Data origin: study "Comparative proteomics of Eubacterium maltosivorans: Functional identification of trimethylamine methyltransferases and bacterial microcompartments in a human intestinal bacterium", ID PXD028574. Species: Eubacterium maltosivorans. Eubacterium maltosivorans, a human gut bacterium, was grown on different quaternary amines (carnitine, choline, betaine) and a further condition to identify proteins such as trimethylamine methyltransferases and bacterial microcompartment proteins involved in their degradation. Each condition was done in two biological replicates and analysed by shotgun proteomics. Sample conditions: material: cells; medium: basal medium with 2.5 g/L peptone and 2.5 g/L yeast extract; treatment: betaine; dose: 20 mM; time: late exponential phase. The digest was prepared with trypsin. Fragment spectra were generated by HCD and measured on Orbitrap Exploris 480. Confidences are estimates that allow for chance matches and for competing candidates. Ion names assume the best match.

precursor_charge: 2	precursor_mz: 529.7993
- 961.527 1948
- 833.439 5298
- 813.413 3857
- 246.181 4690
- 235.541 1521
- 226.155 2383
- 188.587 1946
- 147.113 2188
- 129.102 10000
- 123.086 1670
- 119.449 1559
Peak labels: y1 +K (147.113), y2 +V (246.181), y7 (833.439), y8 +K (961.527), b2 +PK (226.155), b7 (813.413), y1-H2O (129.102)
Leading candidate: PKMDILDVK
Est. probability: 99%
Theoretical neutral mass: 1057.5842 Da; Precursor mass error: -0.1 ppm; Share of listed intensity explained: 82%; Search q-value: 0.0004; Precursor neutral mass: 1057.584 Da; Residues the ladder does not order: M3-D7